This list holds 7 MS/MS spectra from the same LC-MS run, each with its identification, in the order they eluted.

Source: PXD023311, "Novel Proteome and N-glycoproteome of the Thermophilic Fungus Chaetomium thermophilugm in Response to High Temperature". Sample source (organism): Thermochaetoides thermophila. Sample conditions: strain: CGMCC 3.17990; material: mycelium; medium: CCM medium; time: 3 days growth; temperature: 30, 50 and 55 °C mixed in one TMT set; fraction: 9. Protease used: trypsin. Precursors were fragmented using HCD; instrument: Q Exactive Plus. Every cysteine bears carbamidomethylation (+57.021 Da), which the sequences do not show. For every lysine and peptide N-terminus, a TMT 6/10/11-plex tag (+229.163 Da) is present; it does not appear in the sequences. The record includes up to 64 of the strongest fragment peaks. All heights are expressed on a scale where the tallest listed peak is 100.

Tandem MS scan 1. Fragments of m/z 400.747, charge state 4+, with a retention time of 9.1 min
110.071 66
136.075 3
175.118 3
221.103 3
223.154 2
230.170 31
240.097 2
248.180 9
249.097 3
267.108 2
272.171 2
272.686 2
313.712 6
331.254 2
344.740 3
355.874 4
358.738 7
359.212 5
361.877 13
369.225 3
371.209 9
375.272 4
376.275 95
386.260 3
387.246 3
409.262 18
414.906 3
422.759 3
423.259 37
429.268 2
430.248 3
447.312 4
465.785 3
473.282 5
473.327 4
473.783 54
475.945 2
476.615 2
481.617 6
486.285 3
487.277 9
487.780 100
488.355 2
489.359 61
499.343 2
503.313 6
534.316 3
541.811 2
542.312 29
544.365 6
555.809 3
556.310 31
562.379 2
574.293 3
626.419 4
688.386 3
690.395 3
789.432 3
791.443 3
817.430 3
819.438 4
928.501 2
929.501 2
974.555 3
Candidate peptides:
1) EKEEHLK (0.99)
Protein match: Exocyst complex component SEC5 (CTHT_0033650, G0S5U5)
Organism: Chaetomium thermophilum
Ions assigned:
- y1, 376.275
- y2, 489.359
- y3, 626.419
- y3++, 313.712
- b1, 359.212
- b2++, 358.738
- b3++, 423.259
- b4, 974.555
- b4++, 487.780
- b5++, 556.310
- b5+++, 371.209
- y4-H2O++, 369.225
- int. EH-H2O, 249.097
- int. EH, 267.108
- imm H, 110.071
- tag ion, 230.170

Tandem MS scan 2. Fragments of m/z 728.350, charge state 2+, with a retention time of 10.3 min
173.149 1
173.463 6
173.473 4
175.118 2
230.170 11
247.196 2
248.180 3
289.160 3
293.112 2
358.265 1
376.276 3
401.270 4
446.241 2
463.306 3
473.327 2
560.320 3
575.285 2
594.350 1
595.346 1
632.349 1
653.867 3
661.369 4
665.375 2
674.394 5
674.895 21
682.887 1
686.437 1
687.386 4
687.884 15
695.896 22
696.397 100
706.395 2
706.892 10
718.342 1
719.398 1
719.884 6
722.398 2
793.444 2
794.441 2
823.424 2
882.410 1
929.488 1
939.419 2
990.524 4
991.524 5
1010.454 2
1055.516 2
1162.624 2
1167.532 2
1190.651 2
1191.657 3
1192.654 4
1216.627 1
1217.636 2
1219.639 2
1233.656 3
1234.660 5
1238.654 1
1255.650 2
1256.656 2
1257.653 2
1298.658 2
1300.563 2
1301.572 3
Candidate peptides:
1) TDEYGGSVENR (0.90)
Protein match: NADH:flavin oxidoreductase/NADH oxidase N-terminal domain-containing protein (CTHT_0036370, G0S7C6)
Organism: Chaetomium thermophilum
Ions assigned:
- y1, 175.118
- y2, 289.160
- y7, 718.342
- y9, 1010.454
- b2, 446.241
- b3, 575.285
- b7, 939.419
- b9, 1167.532
- tag ion, 230.170

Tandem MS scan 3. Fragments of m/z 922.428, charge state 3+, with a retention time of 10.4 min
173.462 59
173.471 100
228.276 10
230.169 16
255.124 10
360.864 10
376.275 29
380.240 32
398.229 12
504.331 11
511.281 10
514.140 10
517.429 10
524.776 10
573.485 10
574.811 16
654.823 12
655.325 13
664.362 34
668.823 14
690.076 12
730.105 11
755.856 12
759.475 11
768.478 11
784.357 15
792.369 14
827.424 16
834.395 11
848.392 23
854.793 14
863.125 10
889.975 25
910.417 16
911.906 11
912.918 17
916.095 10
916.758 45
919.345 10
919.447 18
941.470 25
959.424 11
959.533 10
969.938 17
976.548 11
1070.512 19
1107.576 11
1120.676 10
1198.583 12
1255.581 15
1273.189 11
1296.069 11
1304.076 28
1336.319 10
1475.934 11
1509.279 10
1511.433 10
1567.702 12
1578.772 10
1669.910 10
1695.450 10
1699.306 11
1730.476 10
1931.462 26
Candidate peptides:
1) KGDCEQCSSGQENYCQK (0.99)
Protein match: alcohol dehydrogenase (NADP(+)) (CTHT_0000590, G0RYU3)
Organism: Chaetomium thermophilum
Ions assigned:
- y1, 376.275
- y2, 504.331
- y3, 664.362
- y4, 827.424
- y5, 941.470
- y6, 1070.512
- y7, 1198.583
- y8, 1255.581
- b3, 759.475
- b3++, 380.240
- b5++, 524.776
- b7++, 668.823
- b9++, 755.856
- b10, 1567.702
- b10++, 784.357
- b11++, 848.392
- b12++, 912.918
- b13++, 969.938
- p-NH3+++, 916.758
- tag ion, 230.169

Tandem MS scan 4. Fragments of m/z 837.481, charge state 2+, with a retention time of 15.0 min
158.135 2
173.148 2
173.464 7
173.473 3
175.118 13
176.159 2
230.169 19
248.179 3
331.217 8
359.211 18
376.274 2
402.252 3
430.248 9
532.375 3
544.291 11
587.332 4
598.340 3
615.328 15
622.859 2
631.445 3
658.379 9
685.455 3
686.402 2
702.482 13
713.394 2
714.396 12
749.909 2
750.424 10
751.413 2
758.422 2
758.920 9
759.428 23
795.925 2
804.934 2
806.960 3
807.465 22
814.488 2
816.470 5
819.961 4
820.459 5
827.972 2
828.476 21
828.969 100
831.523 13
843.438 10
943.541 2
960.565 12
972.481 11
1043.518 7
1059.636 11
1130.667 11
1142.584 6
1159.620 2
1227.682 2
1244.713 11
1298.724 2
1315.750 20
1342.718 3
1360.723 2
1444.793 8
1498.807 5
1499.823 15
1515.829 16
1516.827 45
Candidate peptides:
1) EANAVEEAVKR (0.99)
Protein match: 3-isopropylmalate dehydrogenase (CTHT_0023800, G0S522)
Organism: Chaetomium thermophilum
Ions assigned:
- y1, 175.118
- y2, 532.375
- y3, 631.445
- y4, 702.482
- y5, 831.523
- y6, 960.565
- y7, 1059.636
- y8, 1130.667
- y9, 1244.713
- y9++, 622.859
- y10, 1315.750
- y10++, 658.379
- b1, 359.211
- b2, 430.248
- b3, 544.291
- b4, 615.328
- b5, 714.396
- b6, 843.438
- b7, 972.481
- b8, 1043.518
- b9, 1142.584
- b10++, 750.424
- y4-NH3, 685.455
- y5-NH3, 814.488
- y6-NH3, 943.541
- y9-NH3, 1227.682
- y10-NH3, 1298.724
- a1, 331.217
- a2, 402.252
- a4, 587.332
- a5, 686.402
- p-H2O++, 828.476
- p-NH3++, 828.969
- tag ion, 230.169

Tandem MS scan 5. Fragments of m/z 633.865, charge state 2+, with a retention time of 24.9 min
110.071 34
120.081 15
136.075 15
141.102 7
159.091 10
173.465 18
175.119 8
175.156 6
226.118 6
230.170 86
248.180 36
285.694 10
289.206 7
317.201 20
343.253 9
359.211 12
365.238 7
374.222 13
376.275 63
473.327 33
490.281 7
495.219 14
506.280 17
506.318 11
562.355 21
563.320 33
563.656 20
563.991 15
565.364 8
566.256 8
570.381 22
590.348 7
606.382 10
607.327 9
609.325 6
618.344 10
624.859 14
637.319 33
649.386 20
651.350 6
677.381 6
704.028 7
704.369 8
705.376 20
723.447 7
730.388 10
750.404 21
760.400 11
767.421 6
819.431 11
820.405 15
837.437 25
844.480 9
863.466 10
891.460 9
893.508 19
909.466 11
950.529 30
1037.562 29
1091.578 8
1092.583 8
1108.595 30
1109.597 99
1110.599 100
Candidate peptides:
1) SGPFSWK (0.98)
Protein match: Cytochrome c oxidase-like protein (CTHT_0014210, G0S1N2)
Organism: Chaetomium thermophilum
Ions assigned:
- y1, 376.275
- y2, 562.355
- y3, 649.386
- y5, 893.508
- y6, 950.529
- b1, 317.201
- b2, 374.222
- b4, 618.344
- b5, 705.376
- b6, 891.460
- a1, 289.206
- a4, 590.348
- a5, 677.381
- a6, 863.466
- p-H2O++, 624.859
- imm F, 120.081
- imm W, 159.091
- tag ion, 230.170

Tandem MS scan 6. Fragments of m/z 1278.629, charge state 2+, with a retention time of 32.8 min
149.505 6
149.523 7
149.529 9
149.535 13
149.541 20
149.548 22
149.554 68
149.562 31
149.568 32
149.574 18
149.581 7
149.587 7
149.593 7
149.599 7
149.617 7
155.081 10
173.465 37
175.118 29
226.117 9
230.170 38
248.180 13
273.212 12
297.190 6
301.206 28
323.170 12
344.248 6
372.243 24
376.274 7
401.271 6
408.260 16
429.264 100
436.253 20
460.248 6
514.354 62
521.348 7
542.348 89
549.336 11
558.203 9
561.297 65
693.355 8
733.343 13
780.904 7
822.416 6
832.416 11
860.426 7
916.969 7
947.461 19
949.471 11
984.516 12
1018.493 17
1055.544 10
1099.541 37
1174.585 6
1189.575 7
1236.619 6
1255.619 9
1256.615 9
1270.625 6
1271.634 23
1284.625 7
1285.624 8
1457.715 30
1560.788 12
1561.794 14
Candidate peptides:
1) AAGIPTEDDWPGVWVGDTGLDR (0.99)
Protein match: Amine oxidase domain-containing protein (CTHT_0057670, G0SCL6)
Organism: Chaetomium thermophilum
Ions assigned:
- y1, 175.118
- y4, 460.248
- y5, 561.297
- y7, 733.343
- y8, 832.416
- y9, 1018.493
- y11, 1174.585
- y12, 1271.634
- y13, 1457.715
- b1, 301.206
- b2, 372.243
- b3, 429.264
- b4, 542.348
- b8, 984.516
- b9, 1099.541
- b10, 1285.624
- a1, 273.212
- a2, 344.248
- a3, 401.271
- a4, 514.354
- int. PG, 155.081
- int. PTEDD, 558.203
- tag ion, 230.170

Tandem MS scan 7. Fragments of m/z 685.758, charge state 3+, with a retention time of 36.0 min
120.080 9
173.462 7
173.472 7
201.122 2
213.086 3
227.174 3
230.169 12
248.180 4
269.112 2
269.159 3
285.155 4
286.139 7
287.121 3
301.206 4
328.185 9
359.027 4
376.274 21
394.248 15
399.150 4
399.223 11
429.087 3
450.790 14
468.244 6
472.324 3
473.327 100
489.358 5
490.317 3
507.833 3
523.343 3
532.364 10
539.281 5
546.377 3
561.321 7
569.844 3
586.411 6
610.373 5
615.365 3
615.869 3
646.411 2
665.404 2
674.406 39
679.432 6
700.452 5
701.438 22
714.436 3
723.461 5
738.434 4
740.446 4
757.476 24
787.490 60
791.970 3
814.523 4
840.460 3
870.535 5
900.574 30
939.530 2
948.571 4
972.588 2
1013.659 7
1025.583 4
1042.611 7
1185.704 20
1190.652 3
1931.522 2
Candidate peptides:
1) APYLILLGDIGNIPK (0.99)
Protein match: Calcineurin-like phosphoesterase domain-containing protein (CTHT_0066020, G0SGE4)
Organism: Chaetomium thermophilum
Ions assigned:
- y1, 376.274
- y2, 473.327
- y3, 586.411
- y4, 700.452
- y5, 757.476
- y8, 1042.611
- b1, 301.206
- b3, 561.321
- b4, 674.406
- b5, 787.490
- b6, 900.574
- b7, 1013.659
- b9, 1185.704
- y5-NH3, 740.446
- y8-NH3, 1025.583
- a4, 646.411
- int. LI, 227.174
- int. IGN, 285.155
- int. LGD, 286.139
- int. LLGD, 399.223
- tag ion, 230.169